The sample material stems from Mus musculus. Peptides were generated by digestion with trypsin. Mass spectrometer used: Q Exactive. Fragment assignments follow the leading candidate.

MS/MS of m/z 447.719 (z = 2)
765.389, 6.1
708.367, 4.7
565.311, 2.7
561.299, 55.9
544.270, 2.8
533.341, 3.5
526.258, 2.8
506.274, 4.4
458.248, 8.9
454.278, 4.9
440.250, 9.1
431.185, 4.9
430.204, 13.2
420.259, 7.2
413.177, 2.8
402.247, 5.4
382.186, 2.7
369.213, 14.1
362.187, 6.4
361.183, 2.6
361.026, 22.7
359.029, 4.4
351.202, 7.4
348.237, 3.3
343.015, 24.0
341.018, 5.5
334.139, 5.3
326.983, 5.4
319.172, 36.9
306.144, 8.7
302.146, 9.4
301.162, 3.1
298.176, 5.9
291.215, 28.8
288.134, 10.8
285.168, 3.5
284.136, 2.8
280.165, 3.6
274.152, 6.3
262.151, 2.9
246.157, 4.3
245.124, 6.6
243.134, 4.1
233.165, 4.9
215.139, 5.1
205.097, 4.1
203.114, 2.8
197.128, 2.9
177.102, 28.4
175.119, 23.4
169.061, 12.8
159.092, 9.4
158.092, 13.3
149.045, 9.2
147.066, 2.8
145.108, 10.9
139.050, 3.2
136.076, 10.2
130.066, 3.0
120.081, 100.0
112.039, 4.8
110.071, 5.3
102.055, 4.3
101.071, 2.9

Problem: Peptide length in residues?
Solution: Peptide length = 8 residues.

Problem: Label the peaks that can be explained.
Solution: a1 = 102.055, Imm-F = 120.081, y1-NH3 = 158.092, b2-H2O = 169.061, y1 = 175.119, internal GF-CO = 177.102, internal GF = 205.097, internal LE-CO = 215.139, internal LE = 243.134, y2-NH3 = 245.124, y2 = 262.151, y3-H2O = 301.162, y3-NH3 = 302.146, a3 = 306.144, y3 = 319.172, b3 = 334.139, y4-H2O = 430.204, y4-NH3 = 431.185, y5-NH3 = 544.270, y5 = 561.299, y6 = 708.367, y7 = 765.389

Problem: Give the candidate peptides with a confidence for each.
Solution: (ac)-SGFLEGSR, 99%

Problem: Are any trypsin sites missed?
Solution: Zero missed sites.

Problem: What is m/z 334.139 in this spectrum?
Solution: Ion: b3. m/z: 334.139. Corresponds to the first 3 residues (SGF), charge 1+.